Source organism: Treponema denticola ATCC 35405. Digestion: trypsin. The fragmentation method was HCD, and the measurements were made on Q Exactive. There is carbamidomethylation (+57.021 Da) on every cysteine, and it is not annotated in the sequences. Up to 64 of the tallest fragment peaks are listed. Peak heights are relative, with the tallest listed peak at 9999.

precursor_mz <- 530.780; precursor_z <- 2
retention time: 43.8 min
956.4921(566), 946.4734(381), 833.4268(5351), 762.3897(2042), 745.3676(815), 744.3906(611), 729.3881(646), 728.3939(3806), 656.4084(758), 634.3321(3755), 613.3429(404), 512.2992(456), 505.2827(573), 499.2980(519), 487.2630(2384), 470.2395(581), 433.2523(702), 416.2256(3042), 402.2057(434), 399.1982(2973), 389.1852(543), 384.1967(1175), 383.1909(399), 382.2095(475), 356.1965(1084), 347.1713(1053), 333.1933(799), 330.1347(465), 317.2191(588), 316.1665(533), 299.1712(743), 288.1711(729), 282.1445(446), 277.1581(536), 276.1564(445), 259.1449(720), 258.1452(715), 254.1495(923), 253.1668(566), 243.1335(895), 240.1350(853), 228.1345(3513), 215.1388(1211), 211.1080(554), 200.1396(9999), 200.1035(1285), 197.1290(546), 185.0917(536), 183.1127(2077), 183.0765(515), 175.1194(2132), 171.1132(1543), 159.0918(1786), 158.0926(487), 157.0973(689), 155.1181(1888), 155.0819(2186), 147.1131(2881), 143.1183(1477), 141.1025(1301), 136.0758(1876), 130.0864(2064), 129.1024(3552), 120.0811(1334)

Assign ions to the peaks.
y1 +R at 175.1194 | y4 +PGS at 416.2256 | y5 +A at 487.2630 | y6 +F at 634.3321 | y7 +Q at 762.3897 | y8 +A at 833.4268 | b2 +NI at 228.1345 | b3 +A at 299.1712 | y1-NH3 at 158.0926 | y4-NH3 at 399.1982 | y5-NH3 at 470.2395 | y7-NH3 at 745.3676 | b2-NH3 at 211.1080 | b3-NH3 at 282.1445 | a2 at 200.1396 | PG internal at 155.0819 | AQ internal at 200.1035 | FAP internal at 316.1665 | AQF internal at 347.1713 | immonium F at 120.0811

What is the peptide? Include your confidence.
NIAQFAPGSR
How sure: 0.99
Close rivals: none

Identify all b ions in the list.
b2 and b3.

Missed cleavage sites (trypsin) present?
Zero.

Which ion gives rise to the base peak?
The peak at m/z 200.1396 comes from a2, that is, the first 2 residues (NI), charge 1+, minus CO.

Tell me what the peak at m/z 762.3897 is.
The ion at m/z 762.3897 is y7, corresponding to the last 7 residues (QFAPGSR), charge 1+.